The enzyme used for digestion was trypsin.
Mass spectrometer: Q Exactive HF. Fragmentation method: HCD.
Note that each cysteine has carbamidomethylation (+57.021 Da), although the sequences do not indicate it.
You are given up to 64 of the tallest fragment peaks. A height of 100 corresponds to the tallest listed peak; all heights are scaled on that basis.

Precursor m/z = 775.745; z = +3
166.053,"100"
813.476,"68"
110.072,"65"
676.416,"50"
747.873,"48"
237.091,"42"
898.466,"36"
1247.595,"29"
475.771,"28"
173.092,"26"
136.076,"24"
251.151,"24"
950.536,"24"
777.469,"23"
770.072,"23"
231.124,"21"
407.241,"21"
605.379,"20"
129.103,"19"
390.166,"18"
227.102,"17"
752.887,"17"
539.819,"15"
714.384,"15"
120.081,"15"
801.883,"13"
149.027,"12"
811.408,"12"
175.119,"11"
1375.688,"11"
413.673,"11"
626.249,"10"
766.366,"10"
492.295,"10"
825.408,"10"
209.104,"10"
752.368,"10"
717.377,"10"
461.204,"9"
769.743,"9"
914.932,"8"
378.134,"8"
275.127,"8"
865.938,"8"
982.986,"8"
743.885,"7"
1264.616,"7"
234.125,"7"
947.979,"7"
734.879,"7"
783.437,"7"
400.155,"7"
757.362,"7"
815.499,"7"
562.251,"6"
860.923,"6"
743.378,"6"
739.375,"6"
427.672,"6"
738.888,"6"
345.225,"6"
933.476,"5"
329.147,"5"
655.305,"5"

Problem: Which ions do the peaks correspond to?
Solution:
imm H 110.07
imm F 120.08
y(1) 175.12
internal-HA 209.10
internal-HH 275.13
y(3) 345.23
y(7) 2+ 407.24
y(8) 2+ 475.77
y(4) 492.30
y(9) 2+ 539.82
y(5) 605.38
y(6) 676.42
y(12) 2+ 714.38
b(13)-H2O 2+ 747.87
precursor-H2O 3+ 769.74
precursor-NH3 3+ 770.07
b(7) 783.44
y(7) 813.48
b(14) 2+ 825.41
b(15) 2+ 860.92
b(8) 898.47
y(8) 950.54
b(11) 1247.60
b(12) 1375.69

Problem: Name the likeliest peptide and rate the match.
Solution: RIEALAEDFSDKHHALFLGR
Confidence: 99%
Close rivals: n/a